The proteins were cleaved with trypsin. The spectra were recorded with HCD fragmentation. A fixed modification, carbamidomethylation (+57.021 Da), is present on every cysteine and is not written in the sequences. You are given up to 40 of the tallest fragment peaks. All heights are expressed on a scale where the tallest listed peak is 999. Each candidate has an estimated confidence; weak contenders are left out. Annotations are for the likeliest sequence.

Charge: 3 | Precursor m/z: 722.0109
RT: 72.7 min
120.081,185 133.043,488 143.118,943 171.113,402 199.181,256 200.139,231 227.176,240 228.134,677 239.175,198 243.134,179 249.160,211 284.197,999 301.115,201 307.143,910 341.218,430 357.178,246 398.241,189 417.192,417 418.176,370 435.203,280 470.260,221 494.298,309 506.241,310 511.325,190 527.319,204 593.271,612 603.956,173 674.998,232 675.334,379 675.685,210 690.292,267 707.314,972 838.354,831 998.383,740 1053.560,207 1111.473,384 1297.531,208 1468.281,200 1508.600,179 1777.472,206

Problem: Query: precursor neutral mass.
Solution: The expression (m/z − 1.00728) × 3 evaluates to 2163.011 Da.

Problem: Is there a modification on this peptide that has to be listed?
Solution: The answer is no.

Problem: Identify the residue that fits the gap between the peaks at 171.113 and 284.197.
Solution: A residue mass of 113.084, that of leucine or isoleucine (L/I), matches the observed gap of 113.084.

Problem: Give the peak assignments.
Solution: y2 at 307.143 | y3 at 435.203 | y4 at 506.241 | y5 at 593.271 | y6 at 707.314 | y7 at 838.354 | y8 at 998.383 | y9 at 1111.473 | y11 at 1297.531 | b2 at 171.113 | b3 at 284.197 | b5 at 511.325 | b10 at 1053.560 | y3-H2O at 417.192 | y3-NH3 at 418.176 | y6-NH3 at 690.292 | b5-NH3 at 494.298 | a2 at 143.118 | internal II-CO at 199.181 | internal IN-CO at 200.139 | internal II at 227.176 | internal IN at 228.134 | internal LE at 243.134 | internal ENG at 301.115 | internal IIN at 341.218 | internal NLE at 357.178 | internal INLE at 470.260 | imm. C(cam) at 133.043

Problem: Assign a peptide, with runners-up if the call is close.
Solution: GIIINLENGELCMNSAQCK (confident, 99%)

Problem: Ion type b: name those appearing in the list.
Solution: b2, b3, b5 and b10.

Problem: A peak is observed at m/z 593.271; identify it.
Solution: The peak at m/z 593.271 comes from y5, that is, the last 5 residues (SAQCK), charge 1+.

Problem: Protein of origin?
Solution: Colipase (CLPS, P04118), residues 23 to 41.

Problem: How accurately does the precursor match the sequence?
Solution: The mass error is -0.6 ppm, as the calculated m/z is 722.0114.